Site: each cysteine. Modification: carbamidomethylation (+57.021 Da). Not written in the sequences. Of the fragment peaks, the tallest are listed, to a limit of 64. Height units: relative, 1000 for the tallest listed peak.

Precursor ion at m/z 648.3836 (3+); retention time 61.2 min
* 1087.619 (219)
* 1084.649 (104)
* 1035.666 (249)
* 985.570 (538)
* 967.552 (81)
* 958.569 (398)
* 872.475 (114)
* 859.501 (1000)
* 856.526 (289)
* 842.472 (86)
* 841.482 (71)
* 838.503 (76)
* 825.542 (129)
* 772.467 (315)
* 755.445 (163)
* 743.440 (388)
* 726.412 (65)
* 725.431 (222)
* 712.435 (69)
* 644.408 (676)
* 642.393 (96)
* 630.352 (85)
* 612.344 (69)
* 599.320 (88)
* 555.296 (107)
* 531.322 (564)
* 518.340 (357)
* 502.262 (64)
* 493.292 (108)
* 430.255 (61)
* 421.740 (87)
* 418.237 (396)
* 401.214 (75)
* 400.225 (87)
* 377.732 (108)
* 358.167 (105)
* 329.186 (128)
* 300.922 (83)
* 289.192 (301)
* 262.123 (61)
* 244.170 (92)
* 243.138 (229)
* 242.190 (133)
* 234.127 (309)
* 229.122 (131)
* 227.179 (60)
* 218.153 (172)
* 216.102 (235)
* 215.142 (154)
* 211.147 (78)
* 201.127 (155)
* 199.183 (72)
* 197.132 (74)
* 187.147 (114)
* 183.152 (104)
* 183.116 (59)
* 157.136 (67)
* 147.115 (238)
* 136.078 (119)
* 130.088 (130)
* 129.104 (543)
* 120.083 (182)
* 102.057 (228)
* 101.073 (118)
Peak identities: 101.073 imm(Q), 102.057 imm(E), 129.104 y1-H2O, 130.088 y1-NH3, 147.115 y1, 187.147 int. IT-CO, 197.132 int. IT-H2O, 199.183 int. LI-CO, 201.127 y2-NH3, 215.142 int. IT, 216.102 int. SQ, 218.153 y2, 227.179 int. LI, 229.122 int. EV, 242.190 b2, 243.138 int. LE, 289.192 y3, 329.186 int. SQL, 377.732 y7-H2O 2+, 400.225 y4-H2O, 418.237 y4, 421.740 y8-NH3 2+, 430.255 y8 2+, 493.292 b9 2+, 531.322 y5, 642.393 b6, 644.408 y6, 725.431 b7-H2O, 726.412 b7-NH3, 743.440 b7, 755.445 y7-NH3, 772.467 y7, 841.482 y8-H2O, 842.472 y8-NH3, 856.526 b8, 859.501 y8, 958.569 y9, 967.552 b9-H2O, 985.570 b9, 1084.649 b10, 1087.619 y10
ID: IKITDATLEVSQLIEAAK (firm)
Mods: none; Calculated monoisotopic mass: 1942.0987 Da; Mass error: +15.6 ppm; Explained intensity: 77%; Cleavages seen: 13 of 17; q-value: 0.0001; Taxon: Brochothrix thermosphacta; Neutral mass: 1942.129 Da; Order not shown by the fragments: I1-K2, I3-A6

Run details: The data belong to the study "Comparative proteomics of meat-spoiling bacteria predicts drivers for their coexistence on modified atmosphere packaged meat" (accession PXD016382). Sample conditions: material: bacterial cells; medium: meat simulation medium; time: exponential growth phase. Enzymatic digestion was performed using trypsin. Setup: Q Exactive HF-X, HCD.